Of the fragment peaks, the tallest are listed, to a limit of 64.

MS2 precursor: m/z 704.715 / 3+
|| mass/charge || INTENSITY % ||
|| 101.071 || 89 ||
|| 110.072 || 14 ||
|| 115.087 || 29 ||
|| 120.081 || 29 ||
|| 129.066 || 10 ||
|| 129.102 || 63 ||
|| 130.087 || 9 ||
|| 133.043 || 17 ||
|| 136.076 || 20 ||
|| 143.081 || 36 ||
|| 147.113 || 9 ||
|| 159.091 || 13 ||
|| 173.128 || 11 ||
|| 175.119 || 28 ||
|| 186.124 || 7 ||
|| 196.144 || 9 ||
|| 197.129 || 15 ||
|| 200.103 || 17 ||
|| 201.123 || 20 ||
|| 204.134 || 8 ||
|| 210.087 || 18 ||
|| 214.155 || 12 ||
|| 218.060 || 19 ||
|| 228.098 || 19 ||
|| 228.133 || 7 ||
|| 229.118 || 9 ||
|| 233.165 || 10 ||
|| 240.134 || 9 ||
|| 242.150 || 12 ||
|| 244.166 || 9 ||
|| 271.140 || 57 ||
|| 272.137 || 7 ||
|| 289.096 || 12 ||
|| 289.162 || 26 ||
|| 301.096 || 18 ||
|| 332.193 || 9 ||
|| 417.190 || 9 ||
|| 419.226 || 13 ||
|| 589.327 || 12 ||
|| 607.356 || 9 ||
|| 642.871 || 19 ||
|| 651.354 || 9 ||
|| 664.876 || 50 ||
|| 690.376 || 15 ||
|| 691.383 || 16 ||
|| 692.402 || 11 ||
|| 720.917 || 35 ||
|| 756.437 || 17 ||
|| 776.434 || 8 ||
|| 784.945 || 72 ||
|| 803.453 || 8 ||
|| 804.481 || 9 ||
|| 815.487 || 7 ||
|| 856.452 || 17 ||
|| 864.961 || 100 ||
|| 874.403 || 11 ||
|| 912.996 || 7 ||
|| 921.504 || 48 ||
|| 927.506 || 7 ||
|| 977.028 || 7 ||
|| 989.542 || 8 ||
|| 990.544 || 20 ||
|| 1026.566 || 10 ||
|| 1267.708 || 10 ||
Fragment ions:
m/z 175.119: y1 +R
m/z 289.162: y2 +N
m/z 815.487: y6
m/z 607.356: y10^2
m/z 642.871: y11^2 +A
m/z 692.402: y12^2 +V
m/z 720.917: y13^2 +G
m/z 756.437: y14^2 +A
m/z 784.945: y15^2 +G
m/z 864.961: y16^2 +C[Carbamidomethyl]
m/z 921.504: y17^2 +L
m/z 143.081: b2 +AA
m/z 271.140: b3 +Q
m/z 272.137: y2-NH3
m/z 927.506: y7-NH3
m/z 1026.566: y8-NH3
m/z 1267.708: y11-NH3
m/z 776.434: y15-NH3^2
m/z 856.452: y16-NH3^2
m/z 912.996: y17-NH3^2
m/z 977.028: y18-NH3^2
m/z 115.087: a2
m/z 129.066: int GA
m/z 200.103: int AQ
m/z 201.123: int VE-CO
m/z 214.155: int QL-CO
m/z 218.060: int C[Carbamidomethyl]G
m/z 228.133: int AGV
m/z 229.118: int VE
m/z 242.150: int QL
m/z 289.096: int C[Carbamidomethyl]GA
m/z 101.071: imm. Q
m/z 133.043: imm. C(cam)
Assignment: AAQLC[Carbamidomethyl]GAGVAAVVEKIRENR
Certainty: almost certain
Modifications: carbamidomethylation on C5
Formula: C88H154N30O28S
Theoretical neutral mass: 2111.1270 Da
Intensity explained: 62%
Bond coverage: 12 of 19
Observed mass: 2111.123 Da
Order not fixed by the main ion series: A11-E14, K15-E18

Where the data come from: The sample was prepared from Homo sapiens. Sample conditions: material: peripheral blood mononuclear cells; treatment: untreated control; extract: cytoplasmic proteins; method: LC-MS/MS, Q Exactive. The digestion used trypsin. Peptide fragmentation: HCD.